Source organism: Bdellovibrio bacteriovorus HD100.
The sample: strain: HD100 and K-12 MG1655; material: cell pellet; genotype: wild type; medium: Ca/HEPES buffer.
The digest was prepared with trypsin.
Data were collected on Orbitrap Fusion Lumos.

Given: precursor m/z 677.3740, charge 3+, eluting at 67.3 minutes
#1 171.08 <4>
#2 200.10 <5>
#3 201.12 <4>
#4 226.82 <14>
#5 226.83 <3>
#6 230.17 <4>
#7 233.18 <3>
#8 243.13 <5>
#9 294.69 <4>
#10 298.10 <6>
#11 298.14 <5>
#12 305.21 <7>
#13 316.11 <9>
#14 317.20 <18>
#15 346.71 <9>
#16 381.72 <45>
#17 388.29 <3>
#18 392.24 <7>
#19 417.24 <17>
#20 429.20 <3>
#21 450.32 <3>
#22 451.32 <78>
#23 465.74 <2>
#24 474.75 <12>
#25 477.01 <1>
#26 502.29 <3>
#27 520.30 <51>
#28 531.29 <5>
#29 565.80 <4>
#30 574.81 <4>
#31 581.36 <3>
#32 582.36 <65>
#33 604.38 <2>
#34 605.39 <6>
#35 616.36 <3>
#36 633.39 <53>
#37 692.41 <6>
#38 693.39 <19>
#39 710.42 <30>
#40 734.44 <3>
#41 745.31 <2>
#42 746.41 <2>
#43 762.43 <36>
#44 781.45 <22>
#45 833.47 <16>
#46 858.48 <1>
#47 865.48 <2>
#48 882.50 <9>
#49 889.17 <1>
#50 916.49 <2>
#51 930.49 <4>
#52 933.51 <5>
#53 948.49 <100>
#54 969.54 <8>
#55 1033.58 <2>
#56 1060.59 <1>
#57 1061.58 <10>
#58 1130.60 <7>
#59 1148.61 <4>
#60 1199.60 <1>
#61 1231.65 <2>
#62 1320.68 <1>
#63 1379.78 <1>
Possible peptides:
1. [TMTpro]-SQLEADLSTAQMK[TMTpro] 99%
PTMs: a TMTpro tag on the N-terminus and a TMTpro tag on K13 | Chemical formula: C74[13C]14H150N18[15N]4O29S | Intensity explained: 76% | Cleavages seen: 12 of 12 | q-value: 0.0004 | Protein match: DNA recombination protein rmuC (Bd0545, Q6MQC9) | Position in protein: 38-50 | Organism: Bdellovibrio bacteriovorus | Precursor neutral mass: 2029.100 Da | Order taken from the database: none
Labelled peaks:
948.49,b6
451.32,y1
582.36,y2
633.39,b3
520.30,b2
762.43,b4
710.42,y3
781.45,y4
693.39,y3-NH3
833.47,b5
1061.58,b7
882.50,y5
316.11,int EAD
969.54,y6
1130.60,b8-H2O
305.21,whole tag
392.24,b1
298.10,int EAD-H2O
692.41,y3-H2O
605.39,a3
200.10,int AQ
243.13,int LE
201.12,int LS
1148.61,b8
930.49,b6-H2O
429.20,int LEAD
502.29,b2-H2O
616.36,b3-NH3
1231.65,b9-H2O
865.48,y5-NH3
1033.58,a7
1320.68,b10